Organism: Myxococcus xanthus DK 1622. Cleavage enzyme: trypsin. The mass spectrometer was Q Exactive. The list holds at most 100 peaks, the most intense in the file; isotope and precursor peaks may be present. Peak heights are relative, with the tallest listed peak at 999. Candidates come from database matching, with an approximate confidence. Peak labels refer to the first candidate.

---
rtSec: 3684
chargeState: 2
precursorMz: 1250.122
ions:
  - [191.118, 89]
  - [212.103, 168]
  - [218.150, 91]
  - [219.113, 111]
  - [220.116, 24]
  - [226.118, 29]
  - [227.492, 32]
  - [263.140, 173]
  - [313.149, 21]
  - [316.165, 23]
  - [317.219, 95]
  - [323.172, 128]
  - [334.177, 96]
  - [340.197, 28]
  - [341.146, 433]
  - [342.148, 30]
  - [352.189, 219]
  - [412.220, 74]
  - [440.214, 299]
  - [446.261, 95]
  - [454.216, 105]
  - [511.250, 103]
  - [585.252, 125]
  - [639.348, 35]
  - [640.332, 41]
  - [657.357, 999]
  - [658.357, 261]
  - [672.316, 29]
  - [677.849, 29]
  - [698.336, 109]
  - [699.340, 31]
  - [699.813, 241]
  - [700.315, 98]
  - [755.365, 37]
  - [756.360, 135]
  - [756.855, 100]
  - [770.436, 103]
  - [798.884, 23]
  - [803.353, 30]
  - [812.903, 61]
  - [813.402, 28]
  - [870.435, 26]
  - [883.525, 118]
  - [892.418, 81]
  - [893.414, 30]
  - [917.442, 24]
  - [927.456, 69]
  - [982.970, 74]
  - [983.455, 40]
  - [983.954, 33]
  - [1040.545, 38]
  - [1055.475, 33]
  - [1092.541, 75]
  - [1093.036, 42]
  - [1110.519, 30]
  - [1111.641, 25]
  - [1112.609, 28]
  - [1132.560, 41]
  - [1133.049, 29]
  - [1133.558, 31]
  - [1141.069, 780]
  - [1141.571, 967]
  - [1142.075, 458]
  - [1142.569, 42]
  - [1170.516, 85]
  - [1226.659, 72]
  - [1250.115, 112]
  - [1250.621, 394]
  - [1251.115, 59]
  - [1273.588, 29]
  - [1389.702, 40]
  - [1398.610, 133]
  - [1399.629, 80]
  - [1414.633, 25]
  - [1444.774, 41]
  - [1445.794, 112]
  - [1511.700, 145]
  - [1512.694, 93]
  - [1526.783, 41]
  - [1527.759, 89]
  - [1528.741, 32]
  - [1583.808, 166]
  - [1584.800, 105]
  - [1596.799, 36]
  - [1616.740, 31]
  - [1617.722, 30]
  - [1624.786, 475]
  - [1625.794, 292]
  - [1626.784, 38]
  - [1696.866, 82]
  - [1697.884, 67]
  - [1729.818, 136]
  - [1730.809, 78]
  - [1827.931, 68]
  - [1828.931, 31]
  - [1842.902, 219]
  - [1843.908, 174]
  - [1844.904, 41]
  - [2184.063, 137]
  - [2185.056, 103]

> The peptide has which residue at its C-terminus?
Lysine (K)

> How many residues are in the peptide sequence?
A total of 22 residues.

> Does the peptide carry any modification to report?
None to report.

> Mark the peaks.
a2 (191.118) | int. PN (212.103) | y2 (218.150) | b2 (219.113) | b2 isotope (220.116) | int. PQ (226.118) | b3 (316.165) | y3 (317.219) | int. PPQ (323.172) | int. PNE (341.146) | int. PNE isotope (342.148) | int. PNEV (440.214) | y4 (446.261) | int. PNEVA (511.250) | int. PPQMM (585.252) | y6-H2O (639.348) | y6-NH3 (640.332) | y6 (657.357) | y6 isotope (658.357) | b6 (672.316) | int. PPQMML (698.336) | int. PPQMML isotope (699.340) | y7 (770.436) | b7 (803.353) | y8 (883.525) | y19++ (1092.541) | y19++ isotope (1093.036) | b10 (1110.519) | y10 (1111.641) | b20-H2O++ (1132.560) | y20++ (1141.069) | y20++ isotope (1141.571) | y20++ 2nd isotope (1142.075) | y20++ 3rd isotope (1142.569) | y11 (1226.659) | b11 (1273.588) | y13 (1526.783) | y14 (1583.808) | y14 isotope (1584.800) | b14 (1616.740) | y15 (1696.866) | b15 (1729.818) | b15 isotope (1730.809) | y16 (1827.931) | y16 isotope (1828.931) | b16 (1842.902) | b16 isotope (1843.908) | b16 2nd isotope (1844.904) | y19 (2184.063) | y19 isotope (2185.056)

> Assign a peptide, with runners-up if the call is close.
AFPPQMMLGHYDLDLLPNEVAK, 99%

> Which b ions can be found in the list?
b2, b3, b6, b7, b10, b11, b14, b15 and b16.

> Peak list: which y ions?
y2, y3, y4, y6, y7, y8, y10, y11, y13, y14, y15, y16, y19 and y20.